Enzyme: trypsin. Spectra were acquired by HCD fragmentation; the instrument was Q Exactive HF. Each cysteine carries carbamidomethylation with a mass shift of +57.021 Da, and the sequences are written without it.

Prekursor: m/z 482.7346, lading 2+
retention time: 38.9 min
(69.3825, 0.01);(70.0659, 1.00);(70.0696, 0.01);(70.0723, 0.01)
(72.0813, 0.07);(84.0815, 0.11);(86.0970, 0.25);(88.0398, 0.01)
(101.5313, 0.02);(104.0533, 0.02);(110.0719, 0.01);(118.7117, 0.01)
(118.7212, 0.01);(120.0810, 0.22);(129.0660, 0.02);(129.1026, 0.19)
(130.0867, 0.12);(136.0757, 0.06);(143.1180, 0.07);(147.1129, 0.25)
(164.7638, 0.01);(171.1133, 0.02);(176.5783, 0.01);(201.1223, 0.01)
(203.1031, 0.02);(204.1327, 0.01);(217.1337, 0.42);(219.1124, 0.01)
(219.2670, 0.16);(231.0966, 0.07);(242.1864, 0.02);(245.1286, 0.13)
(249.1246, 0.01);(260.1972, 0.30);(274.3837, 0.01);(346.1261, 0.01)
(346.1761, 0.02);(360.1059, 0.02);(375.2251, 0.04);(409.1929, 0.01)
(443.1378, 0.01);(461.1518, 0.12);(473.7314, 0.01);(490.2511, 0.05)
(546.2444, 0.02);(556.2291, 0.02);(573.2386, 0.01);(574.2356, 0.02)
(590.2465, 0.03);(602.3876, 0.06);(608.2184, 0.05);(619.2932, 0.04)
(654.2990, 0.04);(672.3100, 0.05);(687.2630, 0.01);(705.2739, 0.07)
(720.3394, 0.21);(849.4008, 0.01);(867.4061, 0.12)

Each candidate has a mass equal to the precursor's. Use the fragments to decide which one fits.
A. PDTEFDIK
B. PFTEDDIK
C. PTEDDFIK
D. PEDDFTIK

Answer: B
Matching the b and y ions to the spectrum gives 6 for A, 11 for B, 4 for C and 4 for D.

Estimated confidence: 99%
Ions assigned:
ion	m/z
imm. P	70.0659
a(2)	217.1337
y(2)	260.1972
y(1)	147.1129
imm. L/I	86.0970
imm. F	120.0810
y(6)	720.3394
y(1)-H2O	129.1026
b(2)	245.1286
y(1)-NH3	130.0867
TEDD internal	461.1518
y(7)	867.4061
imm. K-NH3	84.0815
TE internal	231.0966
b(6)	705.2739
y(4)	490.2511
y(5)	619.2932
y(3)	375.2251
b(5)	590.2465
y(2)-H2O	242.1864
EDD internal	360.1059
b(3)	346.1761
TE-CO internal	203.1031
b(6)-H2O	687.2630
y(7)-H2O	849.4008
FT internal	249.1246
precursor-H2O++	473.7314
imm. D	88.0398
TED internal	346.1261